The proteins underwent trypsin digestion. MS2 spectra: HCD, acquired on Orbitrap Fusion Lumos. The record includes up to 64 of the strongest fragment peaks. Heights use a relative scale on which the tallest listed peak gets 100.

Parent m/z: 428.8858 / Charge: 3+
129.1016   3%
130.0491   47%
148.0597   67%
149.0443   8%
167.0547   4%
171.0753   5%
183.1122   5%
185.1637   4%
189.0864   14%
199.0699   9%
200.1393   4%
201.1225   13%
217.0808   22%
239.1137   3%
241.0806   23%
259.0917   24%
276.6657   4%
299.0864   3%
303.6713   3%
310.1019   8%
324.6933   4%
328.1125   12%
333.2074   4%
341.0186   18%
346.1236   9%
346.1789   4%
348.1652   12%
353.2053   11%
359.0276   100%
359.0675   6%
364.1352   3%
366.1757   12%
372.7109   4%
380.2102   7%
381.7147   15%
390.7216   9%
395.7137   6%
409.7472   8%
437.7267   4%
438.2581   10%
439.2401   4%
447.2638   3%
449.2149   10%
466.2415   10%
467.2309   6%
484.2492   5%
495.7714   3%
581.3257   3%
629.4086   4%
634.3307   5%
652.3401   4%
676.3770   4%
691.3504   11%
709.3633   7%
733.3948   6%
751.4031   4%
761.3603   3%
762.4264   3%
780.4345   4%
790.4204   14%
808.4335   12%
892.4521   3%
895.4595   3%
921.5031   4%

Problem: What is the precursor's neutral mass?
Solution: 1283.636 Da, obtained as 3 × (m/z − 1.00728).

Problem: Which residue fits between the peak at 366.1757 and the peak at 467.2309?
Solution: The interval measures 101.0552 and matches threonine (T), residue mass 101.0477.

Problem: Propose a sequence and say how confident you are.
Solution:
* EVHTK(+114.04)VISEE: 99%

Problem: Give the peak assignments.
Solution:
y1	148.0597
y1-H2O	130.0491
y2-H2O	259.0917
b6-H2O	790.4204
a2	201.1225
b6	808.4335
b3-H2O	348.1652
b3	366.1757
b5-H2O	691.3504
b4-H2O	449.2149
y3-H2O	346.1236
b5	709.3633
b4	467.2309
b6-H2O^2	395.7137
b5-H2O^2	346.1789
a6	780.4345
b7	921.5031
y3	364.1352
b8-H2O^2	495.7714

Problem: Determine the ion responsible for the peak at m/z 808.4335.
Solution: m/z 808.4335 corresponds to b6, i.e. the first 6 residues (EVHTKV), charge 1+.

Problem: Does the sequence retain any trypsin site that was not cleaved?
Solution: Missed cleavages: none.

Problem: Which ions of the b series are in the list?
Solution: b3, b4, b5, b6 and b7.

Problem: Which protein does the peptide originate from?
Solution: Myosin-4 (Myh4, Q5SX39), residues 1930 to 1939 (shared; other genes: 1).